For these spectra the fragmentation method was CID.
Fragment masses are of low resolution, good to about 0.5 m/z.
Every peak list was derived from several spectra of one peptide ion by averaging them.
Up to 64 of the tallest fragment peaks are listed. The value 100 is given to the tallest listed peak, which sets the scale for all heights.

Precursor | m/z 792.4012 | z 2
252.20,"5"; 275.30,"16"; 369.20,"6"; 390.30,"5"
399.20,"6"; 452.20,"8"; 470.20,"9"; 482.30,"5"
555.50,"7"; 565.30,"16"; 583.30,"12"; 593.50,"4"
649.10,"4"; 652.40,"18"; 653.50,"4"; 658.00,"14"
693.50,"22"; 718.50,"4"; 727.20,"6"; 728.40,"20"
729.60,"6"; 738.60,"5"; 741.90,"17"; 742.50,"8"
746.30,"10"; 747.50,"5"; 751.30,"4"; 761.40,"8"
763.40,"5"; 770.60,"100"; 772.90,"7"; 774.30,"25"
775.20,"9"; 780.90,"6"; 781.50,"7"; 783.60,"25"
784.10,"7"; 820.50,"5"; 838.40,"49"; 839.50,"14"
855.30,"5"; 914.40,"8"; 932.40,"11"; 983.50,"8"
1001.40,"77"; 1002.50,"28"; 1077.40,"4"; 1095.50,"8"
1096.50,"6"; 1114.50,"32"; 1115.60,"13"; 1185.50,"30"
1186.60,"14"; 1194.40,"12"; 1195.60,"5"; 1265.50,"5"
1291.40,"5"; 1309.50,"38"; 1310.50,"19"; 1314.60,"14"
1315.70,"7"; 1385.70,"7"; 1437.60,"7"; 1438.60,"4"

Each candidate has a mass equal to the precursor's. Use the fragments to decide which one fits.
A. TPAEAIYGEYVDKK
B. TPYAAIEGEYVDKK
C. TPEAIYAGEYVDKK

A fits best.

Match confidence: very high, 99%
Peak identities: 275.30 [y2 +KK]; 390.30 [y3 +D]; 652.40 [y5 +YV]; 781.50 [y6 +E]; 838.40 [y7 +G]; 1001.40 [y8 +Y]; 1114.50 [y9 +I]; 1185.50 [y10 +A]; 593.50 [y10^2]; 1314.60 [y11 +E]; 658.00 [y11^2]; 1385.70 [y12 +A]; 693.50 [y12^2]; 741.90 [y13^2 +P]; 399.20 [b4]; 470.20 [b5 +A]; 583.30 [b6 +I]; 746.30 [b7 +Y]; 932.40 [b9 +GE]; 1095.50 [b10 +Y]; 1194.40 [b11 +V]; 1309.50 [b12 +D]; 1437.60 [b13 +K]; 763.40 [y6-18]; 820.50 [y7-18]; 983.50 [y8-18]; 252.20 [b3-18]; 452.20 [b5-18]; 565.30 [b6-18]; 728.40 [b7-18]; 914.40 [b9-18]; 1077.40 [b10-18]; 783.60 [precursor-18^2]; 653.50 [y5 iso1]; 729.60 [b7-18 iso1]; 839.50 [y7 iso1]; 1002.50 [y8 iso1]; 1115.60 [y9 iso1]; 1186.60 [y10 iso1]; 1195.60 [b11 iso1]; 1310.50 [b12 iso1]; 1315.70 [y11 iso1]; 1438.60 [b13 iso1]